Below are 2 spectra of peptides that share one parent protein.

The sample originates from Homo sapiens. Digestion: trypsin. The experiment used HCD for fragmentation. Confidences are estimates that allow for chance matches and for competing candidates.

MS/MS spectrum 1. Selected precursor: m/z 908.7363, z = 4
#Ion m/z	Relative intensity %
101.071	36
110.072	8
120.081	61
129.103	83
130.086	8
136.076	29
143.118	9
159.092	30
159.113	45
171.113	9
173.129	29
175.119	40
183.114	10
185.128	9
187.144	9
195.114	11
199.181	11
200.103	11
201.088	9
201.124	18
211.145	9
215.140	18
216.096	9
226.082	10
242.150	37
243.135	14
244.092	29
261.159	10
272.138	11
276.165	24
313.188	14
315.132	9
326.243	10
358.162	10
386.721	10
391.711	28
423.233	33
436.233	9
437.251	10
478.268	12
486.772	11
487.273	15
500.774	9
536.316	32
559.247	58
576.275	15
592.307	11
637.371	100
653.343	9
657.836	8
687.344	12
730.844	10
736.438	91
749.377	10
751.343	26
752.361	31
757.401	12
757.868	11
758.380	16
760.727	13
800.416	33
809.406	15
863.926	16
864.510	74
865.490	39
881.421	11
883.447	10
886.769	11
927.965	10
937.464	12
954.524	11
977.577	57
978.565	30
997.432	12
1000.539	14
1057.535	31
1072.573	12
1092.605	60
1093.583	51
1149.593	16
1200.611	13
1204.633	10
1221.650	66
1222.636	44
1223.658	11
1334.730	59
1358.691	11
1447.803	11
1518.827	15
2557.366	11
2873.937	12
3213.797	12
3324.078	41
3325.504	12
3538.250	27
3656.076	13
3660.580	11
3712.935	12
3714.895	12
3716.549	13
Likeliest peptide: RDTGEKLTVAENEAETKLQAILEDIQVTLFTR - confident
Peaks accounted for: imm. Q (101.071) | imm. F (120.081) | int. VA-CO (143.118) | int. VA (171.113) | int. TV-CO (173.129) | y1+ (175.119) | int. TV-H2O (183.114) | int. AI (185.128) | int. LT-CO (187.144) | int. QA (200.103) | int. AE (201.088) | int. TV (201.124) | int. LT (215.140) | int. EN-CO (216.096) | int. EN-H2O (226.082) | int. LQ (242.150) | int. LE (243.135) | int. EN (244.092) | int. LF (261.159) | b2+ (272.138) | y2+ (276.165) | int. LQA (313.188) | int. AEN (315.132) | int. LED (358.162) | b7-H2O++ (391.711) | y3+ (423.233) | b9++ (500.774) | y4+ (536.316) | b5+ (559.247) | b11-NH3++ (592.307) | y5+ (637.371) | b12++ (657.836) | b6+ (687.344) | y6+ (736.438) | b14-NH3++ (749.377) | b14++ (757.868) | b7+ (800.416) | b16-H2O++ (863.926) | y7+ (864.510) | b8-H2O+ (883.447) | b17-H2O++ (927.965) | y8+ (977.577) | b9+ (1000.539) | b19++ (1057.535) | y9+ (1092.605) | b21++ (1149.593) | b11+ (1200.611) | y10-NH3+ (1204.633) | y10+ (1221.650) | y11+ (1334.730) | y12+ (1447.803) | y13+ (1518.827)

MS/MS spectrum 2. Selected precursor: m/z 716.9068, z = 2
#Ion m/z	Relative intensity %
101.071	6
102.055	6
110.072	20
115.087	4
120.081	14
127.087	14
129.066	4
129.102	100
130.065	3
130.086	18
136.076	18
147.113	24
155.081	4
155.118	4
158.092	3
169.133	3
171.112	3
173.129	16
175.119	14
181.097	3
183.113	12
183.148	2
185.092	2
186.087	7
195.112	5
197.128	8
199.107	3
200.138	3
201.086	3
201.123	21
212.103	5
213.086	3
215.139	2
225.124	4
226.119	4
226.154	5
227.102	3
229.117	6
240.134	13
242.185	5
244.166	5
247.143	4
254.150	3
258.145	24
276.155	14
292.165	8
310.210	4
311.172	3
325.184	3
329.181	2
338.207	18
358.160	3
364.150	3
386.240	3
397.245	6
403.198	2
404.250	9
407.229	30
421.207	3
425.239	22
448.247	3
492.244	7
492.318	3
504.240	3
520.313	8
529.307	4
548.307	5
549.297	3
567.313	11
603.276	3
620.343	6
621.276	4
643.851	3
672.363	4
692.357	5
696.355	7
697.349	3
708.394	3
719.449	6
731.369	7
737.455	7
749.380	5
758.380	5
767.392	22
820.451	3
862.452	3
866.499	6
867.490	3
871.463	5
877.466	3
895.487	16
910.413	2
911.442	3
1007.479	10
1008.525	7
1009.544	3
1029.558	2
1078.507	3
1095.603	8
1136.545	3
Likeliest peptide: (-17.03)-QLLSLKAEYKEK - confident
Peaks accounted for: imm. Q (101.071) | imm. E (102.055) | y1-H2O+ (129.102) | y1-NH3+ (130.086) | imm. Y (136.076) | y1+ (147.113) | a2+ (197.128) | b2+ (225.124) | y2-H2O+ (258.145) | y2+ (276.155) | a3+ (310.210) | int. KAE-H2O (311.172) | int. KAE (329.181) | b3+ (338.207) | int. AEY (364.150) | y3-H2O+ (386.240) | a4+ (397.245) | int. EYK-H2O (403.198) | y3+ (404.250) | b4-H2O+ (407.229) | int. EYK (421.207) | b4+ (425.239) | y7++ (448.247) | int. KAEY (492.244) | b5-H2O+ (520.313) | y9++ (548.307) | y4-H2O+ (549.297) | y4+ (567.313) | b11++ (643.851) | y5+ (696.355) | prec-NH3++ (708.394) | b7-H2O+ (719.449) | b7+ (737.455) | y6-H2O+ (749.380) | y6+ (767.392) | b8+ (866.499) | y7+ (895.487) | b9+ (1029.558) | y9+ (1095.603)

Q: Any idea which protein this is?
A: Bifunctional glutamate/proline--tRNA ligase (EPRS1, P07814).